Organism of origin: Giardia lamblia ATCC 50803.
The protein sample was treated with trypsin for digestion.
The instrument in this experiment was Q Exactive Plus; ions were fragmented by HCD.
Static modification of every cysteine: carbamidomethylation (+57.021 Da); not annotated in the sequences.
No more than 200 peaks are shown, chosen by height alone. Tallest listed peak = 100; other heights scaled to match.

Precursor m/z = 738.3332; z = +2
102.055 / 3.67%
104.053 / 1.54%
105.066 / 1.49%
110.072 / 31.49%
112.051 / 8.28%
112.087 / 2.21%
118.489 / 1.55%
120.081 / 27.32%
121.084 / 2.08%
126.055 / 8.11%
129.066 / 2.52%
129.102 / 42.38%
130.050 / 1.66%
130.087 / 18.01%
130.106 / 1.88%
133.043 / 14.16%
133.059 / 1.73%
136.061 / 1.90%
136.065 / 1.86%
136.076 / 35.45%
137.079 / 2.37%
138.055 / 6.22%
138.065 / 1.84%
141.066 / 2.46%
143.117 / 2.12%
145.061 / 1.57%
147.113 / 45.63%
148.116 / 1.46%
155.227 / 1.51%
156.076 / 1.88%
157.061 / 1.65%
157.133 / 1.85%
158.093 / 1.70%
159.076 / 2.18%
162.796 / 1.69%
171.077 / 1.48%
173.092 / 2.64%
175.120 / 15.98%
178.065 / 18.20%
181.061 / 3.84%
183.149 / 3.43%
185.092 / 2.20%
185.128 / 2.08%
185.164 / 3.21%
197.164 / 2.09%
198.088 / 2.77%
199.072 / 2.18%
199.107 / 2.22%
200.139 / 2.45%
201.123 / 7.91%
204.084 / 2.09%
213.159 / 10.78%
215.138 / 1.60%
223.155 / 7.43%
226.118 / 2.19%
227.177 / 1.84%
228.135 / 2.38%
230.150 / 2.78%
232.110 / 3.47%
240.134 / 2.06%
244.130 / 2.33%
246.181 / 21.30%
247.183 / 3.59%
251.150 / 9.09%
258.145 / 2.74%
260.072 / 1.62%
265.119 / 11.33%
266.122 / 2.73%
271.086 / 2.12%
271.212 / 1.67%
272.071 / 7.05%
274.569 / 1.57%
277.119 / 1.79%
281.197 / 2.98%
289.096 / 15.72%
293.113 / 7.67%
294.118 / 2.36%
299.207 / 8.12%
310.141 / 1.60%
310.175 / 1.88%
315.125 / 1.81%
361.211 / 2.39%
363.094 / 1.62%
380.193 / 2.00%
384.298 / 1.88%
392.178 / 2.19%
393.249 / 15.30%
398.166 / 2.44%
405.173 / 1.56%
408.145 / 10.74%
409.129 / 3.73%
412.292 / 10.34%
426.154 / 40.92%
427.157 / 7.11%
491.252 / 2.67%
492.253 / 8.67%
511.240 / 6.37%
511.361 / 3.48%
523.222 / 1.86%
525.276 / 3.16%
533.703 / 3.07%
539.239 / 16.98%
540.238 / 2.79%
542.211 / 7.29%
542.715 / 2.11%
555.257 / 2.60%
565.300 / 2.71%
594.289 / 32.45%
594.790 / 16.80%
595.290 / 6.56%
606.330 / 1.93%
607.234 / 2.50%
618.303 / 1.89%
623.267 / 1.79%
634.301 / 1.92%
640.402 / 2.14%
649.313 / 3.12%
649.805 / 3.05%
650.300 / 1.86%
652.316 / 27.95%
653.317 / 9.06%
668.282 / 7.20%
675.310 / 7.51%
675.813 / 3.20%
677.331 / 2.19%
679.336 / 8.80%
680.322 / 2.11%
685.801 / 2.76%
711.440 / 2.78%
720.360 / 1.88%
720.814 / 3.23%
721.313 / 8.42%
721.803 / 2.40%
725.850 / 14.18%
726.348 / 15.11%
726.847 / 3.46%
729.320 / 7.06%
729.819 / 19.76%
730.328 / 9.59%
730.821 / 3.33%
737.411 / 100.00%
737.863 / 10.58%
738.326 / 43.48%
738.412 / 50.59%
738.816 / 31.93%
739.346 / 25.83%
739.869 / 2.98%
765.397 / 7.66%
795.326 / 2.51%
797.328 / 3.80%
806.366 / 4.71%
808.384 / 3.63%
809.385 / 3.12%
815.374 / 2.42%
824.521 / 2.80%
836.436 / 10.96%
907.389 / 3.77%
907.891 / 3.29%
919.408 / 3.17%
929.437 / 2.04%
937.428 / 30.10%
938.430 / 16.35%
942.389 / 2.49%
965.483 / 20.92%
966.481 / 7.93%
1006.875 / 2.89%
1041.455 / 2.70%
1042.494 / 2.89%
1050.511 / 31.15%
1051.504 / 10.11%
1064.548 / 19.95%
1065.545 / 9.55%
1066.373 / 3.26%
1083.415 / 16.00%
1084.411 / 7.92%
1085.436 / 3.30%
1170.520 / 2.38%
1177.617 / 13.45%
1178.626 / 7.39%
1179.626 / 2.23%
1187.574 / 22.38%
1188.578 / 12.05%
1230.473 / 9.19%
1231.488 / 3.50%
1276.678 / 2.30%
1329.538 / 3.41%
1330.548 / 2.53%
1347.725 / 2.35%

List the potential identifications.
CQHIEENGDFVK
Reliability: 0.99

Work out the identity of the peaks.
147.113 [y1+ +K], 246.181 [y2+ +V], 393.249 [y3+ +F], 565.300 [y5+ +GD], 679.336 [y6+ +N], 808.384 [y7+ +E], 937.428 [y8+ +E], 1050.511 [y9+ +I], 1187.574 [y10+ +H], 594.289 [y10++], 289.096 [b2+ +CQ], 426.154 [b3+ +H], 539.239 [b4+ +I], 668.282 [b5+ +E], 797.328 [b6+ +E], 1083.415 [b9+ +NGD], 542.211 [b9++], 1230.473 [b10+ +F], 1329.538 [b11+ +V], 129.102 [y1-H2O+], 130.087 [y1-NH3+], 491.252 [y4-NH3+], 919.408 [y8-H2O+], 649.313 [y11-H2O++], 649.805 [y11-NH3++], 271.086 [b2-H2O+], 272.071 [b2-NH3+], 408.145 [b3-H2O+], 409.129 [b3-NH3+], 533.703 [b9-NH3++], 607.234 [b10-NH3++], 133.043 [a1+], 398.166 [a3+], 729.320 [precursor-H2O++], 729.819 [precursor-NH3++], 223.155 [int(HI-CO)], 251.150 [int(HI)], 380.193 [int(HIE)], 102.055 [imm E], 110.072 [imm H], 120.081 [imm F], 121.084 [imm F isotope], 130.106 [y1-H2O+ isotope], 148.116 [y1+ isotope], 247.183 [y2+ isotope], 427.157 [b3+ isotope], 540.238 [b4+ isotope], 542.715 [b9++ isotope], 594.790 [y10++ isotope], 595.290 [y10++ 2nd isotope], 650.300 [y11-NH3++ isotope], 809.385 [y7+ isotope], 938.430 [y8+ isotope], 1084.411 [b9+ isotope], 1188.578 [y10+ isotope], 1330.548 [b11+ isotope]

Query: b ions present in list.
b2, b3, b4, b5, b6, b9, b10 and b11.

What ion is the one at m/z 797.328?
Identity of m/z 797.328: b6+ - the first 6 residues (CQHIEE), charge 1+.

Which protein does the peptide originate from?
60S ribosomal protein L18a (GL50803_16387, A0ABF7PHE9, Giardia intestinalis), residues 59 to 70; number of other genes with the same peptide: 1.

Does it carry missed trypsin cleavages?
There are none.